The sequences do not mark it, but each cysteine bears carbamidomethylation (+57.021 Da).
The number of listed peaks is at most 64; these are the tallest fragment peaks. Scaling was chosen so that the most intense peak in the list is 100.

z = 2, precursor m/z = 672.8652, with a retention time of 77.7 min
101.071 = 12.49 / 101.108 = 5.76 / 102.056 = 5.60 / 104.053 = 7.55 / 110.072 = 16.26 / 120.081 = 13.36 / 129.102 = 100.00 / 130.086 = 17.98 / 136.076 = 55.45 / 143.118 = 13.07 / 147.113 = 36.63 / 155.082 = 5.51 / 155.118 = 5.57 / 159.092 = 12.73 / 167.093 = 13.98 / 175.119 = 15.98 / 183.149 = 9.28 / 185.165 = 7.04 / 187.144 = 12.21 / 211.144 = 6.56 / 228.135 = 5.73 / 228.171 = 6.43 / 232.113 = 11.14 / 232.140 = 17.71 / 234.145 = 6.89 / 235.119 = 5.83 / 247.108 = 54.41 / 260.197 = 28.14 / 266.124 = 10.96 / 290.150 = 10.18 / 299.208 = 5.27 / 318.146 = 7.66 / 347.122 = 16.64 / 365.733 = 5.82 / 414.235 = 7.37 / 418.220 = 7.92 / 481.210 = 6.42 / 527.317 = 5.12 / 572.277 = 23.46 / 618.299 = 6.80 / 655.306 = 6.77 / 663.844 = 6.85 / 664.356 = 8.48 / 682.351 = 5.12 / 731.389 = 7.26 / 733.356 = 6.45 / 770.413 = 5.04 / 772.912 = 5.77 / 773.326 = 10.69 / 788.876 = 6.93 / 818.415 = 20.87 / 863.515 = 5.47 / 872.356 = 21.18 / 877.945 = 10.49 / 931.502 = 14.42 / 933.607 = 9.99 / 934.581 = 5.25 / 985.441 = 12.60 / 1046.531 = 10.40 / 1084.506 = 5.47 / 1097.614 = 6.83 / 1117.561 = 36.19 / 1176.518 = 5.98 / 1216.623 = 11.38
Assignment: KVADISLAEWGR
Reliability: 0.99
Modifications: none
Elemental formula: C60H97N17O18
Monoisotopic mass: 1343.7197 Da
Error: -2.9 ppm
Intensity explained: 24%
Cleavages seen: 10 of 11
Protein: Adenosylhomocysteinase (NEMVEDRAFT_v1g234207, A7RME1)
Residues: 10-21
Residues the ladder does not order: A8-E9
Fragment ions: 101.108 (a1); 102.056 (imm(E)); 159.092 (imm(W)); 175.119 (y1); 211.144 (b2-17); 228.171 (b2); 232.140 (y2); 299.208 (b3); 414.235 (b4); 418.220 (y3); 527.317 (b5); 618.299 (y5); 664.356 (precursor-17^2+); 731.389 (y6); 818.415 (y7); 931.502 (y8); 1046.531 (y9); 1117.561 (y10); 1216.623 (y11)

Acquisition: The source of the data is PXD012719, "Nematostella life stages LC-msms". organism=Nematostella vectensis. Proteolytic enzyme: trypsin. The fragmentation method was HCD, and the measurements were made on Q Exactive.